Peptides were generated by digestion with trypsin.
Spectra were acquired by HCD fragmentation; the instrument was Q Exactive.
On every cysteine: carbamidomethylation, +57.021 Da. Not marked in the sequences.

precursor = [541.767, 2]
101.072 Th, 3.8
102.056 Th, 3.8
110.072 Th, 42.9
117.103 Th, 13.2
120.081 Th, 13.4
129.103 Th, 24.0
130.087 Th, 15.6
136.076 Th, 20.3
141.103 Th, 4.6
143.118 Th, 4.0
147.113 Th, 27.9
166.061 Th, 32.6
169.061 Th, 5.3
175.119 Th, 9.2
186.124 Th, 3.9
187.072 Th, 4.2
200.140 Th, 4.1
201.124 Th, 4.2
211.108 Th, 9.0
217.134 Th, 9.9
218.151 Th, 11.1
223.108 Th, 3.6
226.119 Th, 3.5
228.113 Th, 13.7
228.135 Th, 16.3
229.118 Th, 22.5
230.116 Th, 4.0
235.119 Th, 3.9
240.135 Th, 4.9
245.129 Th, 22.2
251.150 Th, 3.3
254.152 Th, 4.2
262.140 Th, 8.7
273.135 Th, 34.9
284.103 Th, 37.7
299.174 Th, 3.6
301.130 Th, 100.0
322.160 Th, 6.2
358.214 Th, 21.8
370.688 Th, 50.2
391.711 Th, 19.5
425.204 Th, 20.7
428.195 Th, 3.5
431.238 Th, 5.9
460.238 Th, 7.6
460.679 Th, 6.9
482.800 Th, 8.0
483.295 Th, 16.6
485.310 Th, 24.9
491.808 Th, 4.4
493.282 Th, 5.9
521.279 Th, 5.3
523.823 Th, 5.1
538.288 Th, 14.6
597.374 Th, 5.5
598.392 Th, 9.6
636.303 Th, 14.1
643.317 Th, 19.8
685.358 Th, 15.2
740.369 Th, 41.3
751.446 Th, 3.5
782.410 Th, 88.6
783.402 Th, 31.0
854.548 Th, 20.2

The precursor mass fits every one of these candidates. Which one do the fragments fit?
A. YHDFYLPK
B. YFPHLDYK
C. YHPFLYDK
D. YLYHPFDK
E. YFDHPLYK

The answer is C, YHPFLYDK. Matches among the b and y ions: 5 for A, 4 for B, 9 for C, 5 for D and 2 for E.

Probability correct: 0.99
Assigned peaks: 110.072 -> Imm-H, 120.081 -> Imm-F, 129.103 -> y1-H2O, 130.087 -> y1-NH3, 136.076 -> Imm-Y, 147.113 -> y1, 217.134 -> int PF-CO, 235.119 -> int HP, 245.129 -> int PF, 262.140 -> y2, 273.135 -> a2, 301.130 -> b2, 358.214 -> int PFL, 391.711 -> y6++, 425.204 -> y3, 460.238 -> y7++, 521.279 -> int PFLY, 538.288 -> y4, 636.303 -> int PFLYD, 685.358 -> y5, 782.410 -> y6